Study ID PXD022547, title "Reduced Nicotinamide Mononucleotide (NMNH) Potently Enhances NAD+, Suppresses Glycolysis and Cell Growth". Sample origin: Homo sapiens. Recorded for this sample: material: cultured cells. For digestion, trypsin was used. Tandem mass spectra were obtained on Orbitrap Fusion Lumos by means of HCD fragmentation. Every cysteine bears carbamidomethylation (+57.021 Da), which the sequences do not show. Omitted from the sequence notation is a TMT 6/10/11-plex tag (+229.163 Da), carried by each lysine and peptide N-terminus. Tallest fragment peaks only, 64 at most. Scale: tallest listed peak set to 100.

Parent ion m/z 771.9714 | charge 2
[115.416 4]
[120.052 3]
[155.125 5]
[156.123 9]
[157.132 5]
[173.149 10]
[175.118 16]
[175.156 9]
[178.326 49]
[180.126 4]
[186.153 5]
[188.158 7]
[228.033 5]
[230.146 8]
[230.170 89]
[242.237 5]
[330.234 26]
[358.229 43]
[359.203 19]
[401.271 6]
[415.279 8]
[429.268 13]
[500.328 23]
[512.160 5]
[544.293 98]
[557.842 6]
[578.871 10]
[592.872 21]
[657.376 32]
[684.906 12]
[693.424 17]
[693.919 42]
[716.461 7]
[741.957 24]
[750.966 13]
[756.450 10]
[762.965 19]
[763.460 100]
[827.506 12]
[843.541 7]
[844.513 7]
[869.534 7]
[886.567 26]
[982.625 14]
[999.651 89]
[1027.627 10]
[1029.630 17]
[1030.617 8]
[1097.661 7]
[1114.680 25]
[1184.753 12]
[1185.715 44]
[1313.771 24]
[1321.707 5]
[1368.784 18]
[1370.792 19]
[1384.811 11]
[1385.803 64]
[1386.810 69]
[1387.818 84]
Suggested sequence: QADIIGKPSR [0.99]
Mods: only the fixed ones
Calculated mass: 1541.9295 Da
Precursor error: -0.8 ppm
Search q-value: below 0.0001
From protein: Glycerol-3-phosphate phosphatase (PGP, A6NDG6)
Residues: 229-238
Species: Homo sapiens
Neutral mass: 1541.928 Da
Identified fragments: 175.118 is y1+; 230.170 is tag ion; 330.234 is a1+; 358.229 is b1+; 359.203 is y3+; 401.271 is a2+; 429.268 is b2+; 500.328 is y7++; 544.293 is b3+; 557.842 is y8++; 592.872 is b7++; 657.376 is b4+; 716.461 is y4+; 756.450 is y5-NH3+; 762.965 is precursor-H2O++; 763.460 is precursor-NH3++; 869.534 is y6-NH3+; 886.567 is y6+; 982.625 is y7-NH3+; 999.651 is y7+; 1097.661 is y8-NH3+; 1114.680 is y8+; 1185.715 is y9+